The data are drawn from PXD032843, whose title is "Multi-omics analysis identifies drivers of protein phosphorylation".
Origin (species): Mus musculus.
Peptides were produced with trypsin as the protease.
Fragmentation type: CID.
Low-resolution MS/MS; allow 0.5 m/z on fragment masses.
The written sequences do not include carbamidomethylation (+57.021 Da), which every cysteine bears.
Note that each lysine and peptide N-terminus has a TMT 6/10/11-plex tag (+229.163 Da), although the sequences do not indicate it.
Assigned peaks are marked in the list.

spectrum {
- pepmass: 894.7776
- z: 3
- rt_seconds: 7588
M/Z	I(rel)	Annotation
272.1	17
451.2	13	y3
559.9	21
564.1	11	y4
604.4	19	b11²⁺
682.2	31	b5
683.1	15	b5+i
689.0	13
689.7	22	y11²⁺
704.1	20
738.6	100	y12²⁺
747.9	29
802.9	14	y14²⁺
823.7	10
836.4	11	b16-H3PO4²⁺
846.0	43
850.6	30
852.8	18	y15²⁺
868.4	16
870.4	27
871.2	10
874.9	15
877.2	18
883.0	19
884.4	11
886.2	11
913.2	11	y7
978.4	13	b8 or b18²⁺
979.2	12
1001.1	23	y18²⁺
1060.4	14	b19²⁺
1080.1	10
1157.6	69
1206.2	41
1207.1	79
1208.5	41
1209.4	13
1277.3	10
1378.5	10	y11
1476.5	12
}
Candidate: VAGPQPAQTGAPQGS(+79.97)LGEYLFER, 85%; something unlisted, 15%
Precursor error: +2.1 ppm | Bonds covered: 8 of 22